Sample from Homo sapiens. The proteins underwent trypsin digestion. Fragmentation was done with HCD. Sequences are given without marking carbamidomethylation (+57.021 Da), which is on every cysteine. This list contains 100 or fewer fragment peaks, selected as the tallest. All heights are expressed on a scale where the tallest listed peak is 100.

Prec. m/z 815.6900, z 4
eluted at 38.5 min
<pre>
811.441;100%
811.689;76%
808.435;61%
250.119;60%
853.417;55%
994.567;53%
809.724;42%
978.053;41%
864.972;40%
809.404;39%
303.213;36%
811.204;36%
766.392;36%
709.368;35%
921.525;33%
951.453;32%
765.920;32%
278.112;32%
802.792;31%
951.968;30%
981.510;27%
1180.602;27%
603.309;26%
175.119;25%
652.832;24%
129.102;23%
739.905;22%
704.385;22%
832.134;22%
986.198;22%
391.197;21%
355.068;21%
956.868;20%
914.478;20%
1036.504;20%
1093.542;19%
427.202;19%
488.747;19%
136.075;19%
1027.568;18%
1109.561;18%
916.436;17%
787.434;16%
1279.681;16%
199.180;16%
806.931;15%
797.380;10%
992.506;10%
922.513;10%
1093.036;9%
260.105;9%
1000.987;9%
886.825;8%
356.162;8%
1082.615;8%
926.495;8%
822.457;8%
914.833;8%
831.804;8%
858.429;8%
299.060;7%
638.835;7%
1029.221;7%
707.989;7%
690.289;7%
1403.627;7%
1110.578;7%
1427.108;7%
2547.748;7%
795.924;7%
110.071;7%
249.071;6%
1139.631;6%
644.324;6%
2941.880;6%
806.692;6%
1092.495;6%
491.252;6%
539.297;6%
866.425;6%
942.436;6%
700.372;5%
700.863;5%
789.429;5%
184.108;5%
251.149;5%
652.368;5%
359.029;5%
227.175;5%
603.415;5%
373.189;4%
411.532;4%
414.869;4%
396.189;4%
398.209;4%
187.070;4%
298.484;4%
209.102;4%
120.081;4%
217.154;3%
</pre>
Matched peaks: [(175.119, "y(1)"), (303.213, "y(2)"), (766.392, "y(6)"), (853.417, "y(7)"), (981.510, "y(8)"), (491.252, "y(8)(2+)"), (1109.561, "y(9)"), (1180.602, "y(10)"), (1279.681, "y(11)"), (704.385, "y(12)(2+)"), (739.905, "y(13)(2+)"), (808.435, "y(14)(2+)"), (539.297, "y(14)(3+)"), (864.972, "y(15)(2+)"), (921.525, "y(16)(2+)"), (978.053, "y(17)(2+)"), (652.368, "y(17)(3+)"), (956.868, "y(25)(3+)"), (994.567, "y(26)(3+)"), (278.112, "b(2)"), (391.197, "b(3)"), (488.747, "b(8)(2+)"), (603.309, "b(10)(2+)"), (652.832, "b(11)(2+)"), (709.368, "b(12)(2+)"), (765.920, "b(13)(2+)"), (822.457, "b(14)(2+)"), (926.495, "b(16)(2+)"), (1139.631, "b(20)(2+)"), (802.792, "b(21)(3+)"), (831.804, "b(22)(3+)"), (986.198, "b(26)(3+)"), (260.105, "b(2)-H2O"), (373.189, "b(3)-H2O"), (251.149, "b(4)-H2O(2+)"), (644.324, "b(11)-NH3(2+)"), (700.372, "b(12)-H2O(2+)"), (700.863, "b(12)-NH3(2+)"), (250.119, "a(2)"), (811.204, "parent-NH3(4+)"), (199.180, "int. LI-CO"), (209.102, "int. HA"), (227.175, "int. LI"), (110.071, "H immonium"), (136.075, "Y immonium"), (832.134, "b(22)(3+) 13C")]
Candidate: NYLKERGDQTVLILHAKVAQKSYGNEKR with an M+1 precursor, probability 90%
Modifications: none; Calculated mass: 3257.7633 Da; Order not fixed by the main ion series: N1-Y2, K4-D8, Q9-T10, Y23-E26